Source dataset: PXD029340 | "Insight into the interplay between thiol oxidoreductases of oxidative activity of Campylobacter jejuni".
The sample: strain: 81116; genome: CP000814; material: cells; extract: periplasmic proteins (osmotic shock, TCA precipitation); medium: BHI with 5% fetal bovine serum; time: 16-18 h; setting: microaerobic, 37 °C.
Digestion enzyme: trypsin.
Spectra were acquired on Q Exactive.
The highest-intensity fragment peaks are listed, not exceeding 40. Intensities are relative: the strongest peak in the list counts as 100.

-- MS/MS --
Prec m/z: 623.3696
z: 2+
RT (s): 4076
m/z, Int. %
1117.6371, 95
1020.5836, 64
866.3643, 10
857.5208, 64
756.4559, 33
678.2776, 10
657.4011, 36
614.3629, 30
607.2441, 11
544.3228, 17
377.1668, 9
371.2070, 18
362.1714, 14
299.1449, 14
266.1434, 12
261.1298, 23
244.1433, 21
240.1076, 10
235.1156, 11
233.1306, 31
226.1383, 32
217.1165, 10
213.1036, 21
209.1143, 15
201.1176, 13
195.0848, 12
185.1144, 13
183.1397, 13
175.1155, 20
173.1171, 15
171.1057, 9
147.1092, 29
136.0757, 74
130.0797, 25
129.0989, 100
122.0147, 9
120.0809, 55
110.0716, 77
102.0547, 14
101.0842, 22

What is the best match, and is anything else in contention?
KPYTVLQLAGR - 0.99

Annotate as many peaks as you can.
136.0757 -> imm. Y; 175.1155 -> y1; 362.1714 -> internal PYT; 371.2070 -> b3-H2O; 544.3228 -> y5; 614.3629 -> precursor-H2O 2+; 657.4011 -> y6; 857.5208 -> y8; 1020.5836 -> y9; 1117.6371 -> y10

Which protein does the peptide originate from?
Cytochrome-c oxidase, cbb3-type subunit II (ccoO, A0A5T1D1W3), residues 43 to 53.